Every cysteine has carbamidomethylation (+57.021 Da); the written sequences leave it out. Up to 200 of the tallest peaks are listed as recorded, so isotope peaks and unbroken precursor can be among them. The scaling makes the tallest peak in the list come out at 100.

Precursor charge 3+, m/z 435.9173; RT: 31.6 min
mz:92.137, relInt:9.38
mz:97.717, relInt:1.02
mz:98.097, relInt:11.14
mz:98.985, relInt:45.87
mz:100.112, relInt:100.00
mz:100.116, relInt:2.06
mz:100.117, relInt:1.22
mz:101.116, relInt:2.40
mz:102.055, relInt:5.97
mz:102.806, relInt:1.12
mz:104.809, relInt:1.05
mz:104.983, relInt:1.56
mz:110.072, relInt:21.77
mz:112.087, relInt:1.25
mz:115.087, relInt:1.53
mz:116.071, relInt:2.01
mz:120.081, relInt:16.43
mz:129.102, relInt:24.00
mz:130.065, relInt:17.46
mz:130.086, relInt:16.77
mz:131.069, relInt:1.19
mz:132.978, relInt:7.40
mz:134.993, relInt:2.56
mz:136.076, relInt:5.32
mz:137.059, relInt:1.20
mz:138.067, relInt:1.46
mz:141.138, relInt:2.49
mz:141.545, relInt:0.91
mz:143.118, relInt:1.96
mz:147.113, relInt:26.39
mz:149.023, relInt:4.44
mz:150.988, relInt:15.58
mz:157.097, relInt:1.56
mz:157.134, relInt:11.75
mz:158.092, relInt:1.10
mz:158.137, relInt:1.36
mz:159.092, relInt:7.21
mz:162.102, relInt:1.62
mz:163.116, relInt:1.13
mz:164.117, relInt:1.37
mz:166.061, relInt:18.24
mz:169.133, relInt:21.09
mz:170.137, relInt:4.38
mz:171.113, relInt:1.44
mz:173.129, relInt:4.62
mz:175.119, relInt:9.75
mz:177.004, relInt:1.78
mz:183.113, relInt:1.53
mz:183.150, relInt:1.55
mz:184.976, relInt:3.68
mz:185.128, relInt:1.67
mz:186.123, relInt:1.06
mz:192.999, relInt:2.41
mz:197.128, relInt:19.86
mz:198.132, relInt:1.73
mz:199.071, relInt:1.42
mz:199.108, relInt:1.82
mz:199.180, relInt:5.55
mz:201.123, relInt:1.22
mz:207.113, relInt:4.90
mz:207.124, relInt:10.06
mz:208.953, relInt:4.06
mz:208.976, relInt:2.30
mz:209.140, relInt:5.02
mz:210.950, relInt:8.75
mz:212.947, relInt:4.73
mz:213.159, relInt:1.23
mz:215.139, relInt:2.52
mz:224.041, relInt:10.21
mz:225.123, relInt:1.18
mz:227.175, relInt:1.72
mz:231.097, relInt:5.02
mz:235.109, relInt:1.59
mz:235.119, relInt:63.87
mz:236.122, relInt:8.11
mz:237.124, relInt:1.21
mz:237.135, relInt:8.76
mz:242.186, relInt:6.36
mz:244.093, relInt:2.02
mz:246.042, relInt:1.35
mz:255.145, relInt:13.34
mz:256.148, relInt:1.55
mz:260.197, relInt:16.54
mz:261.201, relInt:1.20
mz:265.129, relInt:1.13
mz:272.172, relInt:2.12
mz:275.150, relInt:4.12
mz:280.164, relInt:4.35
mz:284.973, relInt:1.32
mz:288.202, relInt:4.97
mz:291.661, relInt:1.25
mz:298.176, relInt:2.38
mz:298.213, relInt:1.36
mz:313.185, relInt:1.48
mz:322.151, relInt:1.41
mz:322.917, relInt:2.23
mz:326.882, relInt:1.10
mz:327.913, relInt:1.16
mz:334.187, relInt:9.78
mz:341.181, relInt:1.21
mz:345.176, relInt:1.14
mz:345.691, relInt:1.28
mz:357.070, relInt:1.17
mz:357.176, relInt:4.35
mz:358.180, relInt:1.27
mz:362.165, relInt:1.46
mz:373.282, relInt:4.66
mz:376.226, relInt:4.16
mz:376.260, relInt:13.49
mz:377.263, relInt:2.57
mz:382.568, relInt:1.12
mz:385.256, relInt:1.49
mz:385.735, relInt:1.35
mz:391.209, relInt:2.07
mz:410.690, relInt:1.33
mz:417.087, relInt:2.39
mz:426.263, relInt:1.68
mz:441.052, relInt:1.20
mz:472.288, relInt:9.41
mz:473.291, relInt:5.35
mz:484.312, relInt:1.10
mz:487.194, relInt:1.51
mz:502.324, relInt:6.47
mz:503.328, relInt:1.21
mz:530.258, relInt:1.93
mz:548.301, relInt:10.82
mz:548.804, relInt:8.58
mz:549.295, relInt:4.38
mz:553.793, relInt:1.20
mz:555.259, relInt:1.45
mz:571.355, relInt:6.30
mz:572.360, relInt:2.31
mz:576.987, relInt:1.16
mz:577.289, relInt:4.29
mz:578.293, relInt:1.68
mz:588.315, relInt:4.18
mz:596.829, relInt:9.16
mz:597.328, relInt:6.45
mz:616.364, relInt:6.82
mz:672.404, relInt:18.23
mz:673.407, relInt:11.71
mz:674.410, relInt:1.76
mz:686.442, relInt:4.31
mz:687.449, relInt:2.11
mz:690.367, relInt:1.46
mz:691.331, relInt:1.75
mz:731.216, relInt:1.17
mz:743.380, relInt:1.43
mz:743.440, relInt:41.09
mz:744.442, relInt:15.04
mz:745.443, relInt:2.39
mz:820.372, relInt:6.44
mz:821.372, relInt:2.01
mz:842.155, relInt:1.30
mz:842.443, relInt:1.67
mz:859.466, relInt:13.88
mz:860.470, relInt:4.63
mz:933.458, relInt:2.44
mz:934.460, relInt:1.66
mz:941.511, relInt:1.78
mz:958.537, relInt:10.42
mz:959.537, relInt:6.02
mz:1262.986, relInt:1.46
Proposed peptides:
* IPHVGWNEILK (near certain)
Elemental formula: C62H96N16O15
Share of listed intensity explained: 23%
Bond coverage: 9 of 10
Protein's organism: Roseburia intestinalis
Observed mass: 1304.730 Da
Order not shown by the fragments: G5-W6
Annotation: 102.055 imm. E | 110.072 imm. H | 129.102 y1-H2O | 130.086 y1-NH3 | 147.113 y1 | 159.092 imm. W | 183.150 a2 | 242.186 y2-H2O | 260.197 y2 | 261.201 y2+i | 345.691 b6²⁺ | 373.282 y3 | 484.312 y4-H2O | 502.324 y4 | 503.328 y4+i | 548.301 y9²⁺ | 548.804 y9²⁺+i | 588.315 y10-NH3²⁺ | 596.829 y10²⁺ | 597.328 y10²⁺+i | 616.364 y5 | 690.367 b6 | 842.443 y7-NH3 | 859.466 y7 | 860.470 y7+i | 933.458 b8 | 934.460 b8+i | 941.511 y8-NH3 | 958.537 y8 | 959.537 y8+i

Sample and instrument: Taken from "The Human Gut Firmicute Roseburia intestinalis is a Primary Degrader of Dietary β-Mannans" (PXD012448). The sample is from Roseburia intestinalis L1-82. The study asks how the gut Firmicute Roseburia intestinalis degrades dietary β-mannans. Cultures grown on YCFA with glucose or acetylated galactoglucomannan (AcGGM) as sole carbon source were compared by label-free proteomics of gel-fractionated proteins. The peptides result from digestion with trypsin. Mass spectrometer: Q Exactive. Fragmentation method: HCD.